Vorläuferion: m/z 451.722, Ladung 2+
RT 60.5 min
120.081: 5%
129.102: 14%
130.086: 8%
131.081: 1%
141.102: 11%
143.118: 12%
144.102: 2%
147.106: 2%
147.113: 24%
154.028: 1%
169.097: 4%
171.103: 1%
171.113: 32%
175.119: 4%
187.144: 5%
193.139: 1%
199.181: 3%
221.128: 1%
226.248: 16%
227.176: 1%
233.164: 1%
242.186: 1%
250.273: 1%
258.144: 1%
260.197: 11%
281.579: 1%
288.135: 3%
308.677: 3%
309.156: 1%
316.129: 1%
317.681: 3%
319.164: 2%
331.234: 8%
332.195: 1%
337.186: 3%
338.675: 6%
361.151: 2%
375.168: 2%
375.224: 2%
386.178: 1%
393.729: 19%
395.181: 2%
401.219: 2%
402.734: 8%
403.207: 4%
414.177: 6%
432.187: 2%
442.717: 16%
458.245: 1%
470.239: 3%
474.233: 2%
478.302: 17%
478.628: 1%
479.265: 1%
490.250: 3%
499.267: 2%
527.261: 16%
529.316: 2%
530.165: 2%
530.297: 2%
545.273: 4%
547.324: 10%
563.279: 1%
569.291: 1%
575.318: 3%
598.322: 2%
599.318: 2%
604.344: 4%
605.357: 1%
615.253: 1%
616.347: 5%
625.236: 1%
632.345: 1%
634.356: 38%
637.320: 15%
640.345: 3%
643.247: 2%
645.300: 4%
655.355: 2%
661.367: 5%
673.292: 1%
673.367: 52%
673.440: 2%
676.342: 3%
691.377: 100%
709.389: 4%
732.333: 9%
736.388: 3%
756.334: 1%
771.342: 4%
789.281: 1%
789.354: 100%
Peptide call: IGSS[+79.9663]FALK 0.99
PTMs: phosphorylation on S4 | Elemental formula: C38H64N9O14P | Calculated mass: 901.4310 Da | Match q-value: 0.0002 | Residues whose order the peaks leave open: none
Interpreted peaks: 147.11 y1 | 260.20 y2 | 331.23 y3 | 478.30 y4 | 645.30 y5 | 732.33 y6 | 789.35 y7 | 395.18 y7 2+ | 171.11 b2 | 258.14 b3 | 643.25 b6 | 756.33 b7 | 129.10 y1-H2O | 130.09 y1-NH3 | 242.19 y2-H2O | 547.32 y5-H3PO4 | 634.36 y6-H3PO4 | 317.68 y6-H3PO4 2+ | 691.38 y7-H3PO4 | 771.34 y7-H2O | 386.18 y7-H2O 2+ | 474.23 b5-H3PO4 | 545.27 b6-H3PO4 | 625.24 b6-H2O | 143.12 a2 | 615.25 a6 | 402.73 p-H3PO4 2+ | 442.72 p-H2O 2+ | 332.20 FAL internal | 120.08 F immonium

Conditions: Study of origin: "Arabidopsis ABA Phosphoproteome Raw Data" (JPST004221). Organism: Arabidopsis thaliana. The sample: strain: Col-0; genotype: wild type; material: root; treatment: abscisic acid (ABA); dose: 50 µM; time: 0 min; extract: phosphopeptide enrichment (HAMMOC). Enzymatic digestion was performed using trypsin. Acquired on Q Exactive with HCD.